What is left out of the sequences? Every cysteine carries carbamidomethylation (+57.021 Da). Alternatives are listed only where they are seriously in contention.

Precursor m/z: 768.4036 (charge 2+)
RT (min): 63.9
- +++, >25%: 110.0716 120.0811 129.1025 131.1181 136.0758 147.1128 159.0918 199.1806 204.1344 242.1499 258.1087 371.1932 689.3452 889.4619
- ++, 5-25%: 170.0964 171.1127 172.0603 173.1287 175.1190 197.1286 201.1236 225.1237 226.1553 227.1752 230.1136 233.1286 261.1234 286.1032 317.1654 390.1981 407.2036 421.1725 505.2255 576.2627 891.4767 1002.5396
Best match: IQEYLSILADADGK, probability 0.99
Molecular formula: C68H110N16O24; Monoisotopic mass: 1534.7879 Da; Bond coverage: 10 of 13; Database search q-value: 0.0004; From protein: Apolipoprotein B (APOB, A0A3Q2HRX3); Location: 4446-4459; Protein's organism: Equus caballus; Cleavage: one end was not made by the enzyme; Order taken from the database: I1-Q2, S6-I7, A11-D12
Peak identities: 129.10 y1-H2O | 136.08 Imm-Y | 147.11 y1 | 204.13 y2 | 225.12 b2-NH3 | 242.15 b2 | 258.11 internal-ADA | 371.19 b3 | 390.20 y4 | 421.17 internal-QEY | 505.23 y5 | 576.26 y6 | 689.35 y7 | 889.46 y9 | 1002.54 y10

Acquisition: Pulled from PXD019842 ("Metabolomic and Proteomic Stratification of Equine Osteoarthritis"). Organism: Equus caballus. The sample: material: synovial fluid; extract: ProteoMiner depleted. The sample was digested using trypsin. Mass spectrometer: Q Exactive.